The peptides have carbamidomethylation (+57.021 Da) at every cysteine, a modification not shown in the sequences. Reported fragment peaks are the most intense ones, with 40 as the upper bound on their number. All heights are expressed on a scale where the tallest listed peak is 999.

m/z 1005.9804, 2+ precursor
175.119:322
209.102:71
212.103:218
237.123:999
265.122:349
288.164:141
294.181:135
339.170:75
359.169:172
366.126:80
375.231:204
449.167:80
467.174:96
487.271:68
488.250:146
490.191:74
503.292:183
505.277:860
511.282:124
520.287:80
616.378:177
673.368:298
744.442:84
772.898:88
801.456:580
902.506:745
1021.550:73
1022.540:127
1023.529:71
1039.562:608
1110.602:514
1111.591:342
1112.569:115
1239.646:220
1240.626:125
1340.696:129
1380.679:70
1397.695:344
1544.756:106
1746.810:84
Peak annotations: 175.119: y1+; 375.231: y3+; 503.292: y4+; 616.378: y5+; 744.442: y6+; 801.456: y7+; 902.506: y8+; 1039.562: y9+; 520.287: y9++; 1110.602: y10+; 1239.646: y11+; 1340.696: y12+; 1397.695: y13+; 1544.756: y14+; 772.898: y14++; 1746.810: y16+; 265.122: b2+; 467.174: b4+; 1021.550: y9-H2O+; 1022.540: y9-NH3+; 511.282: y9-H2O++; 1380.679: y13-NH3+; 449.167: b4-H2O+; 237.123: a2+; 209.102: int AH; 366.126: int YSD
Top candidate: TYSDFGTQ[+0.9840]AHTGQLQSIR (prob. 0.98)
Mods: deamidation on Q8
Formula: C86H131N25O31
Error: +1.0 ppm
Matched intensity: 70%
Bonds covered: 14 of 17
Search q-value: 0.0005
Protein match: Beta-crystallin A2 (Cryba2, Q9JJV1)
Residues: 176-193
Species: Mus musculus
Observed mass: 2009.946 Da
Residues whose order the peaks leave open: T1-Y2, S3-D4, S16-I17

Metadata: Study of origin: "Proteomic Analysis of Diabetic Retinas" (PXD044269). The biological material was derived from Mus musculus. Experimental condition: strain: C57BL/6J; material: retina; extract: global proteome (no glycan enrichment). Proteolytic enzyme: trypsin. The mass spectrometer used for acquisition was LTQ Orbitrap Velos.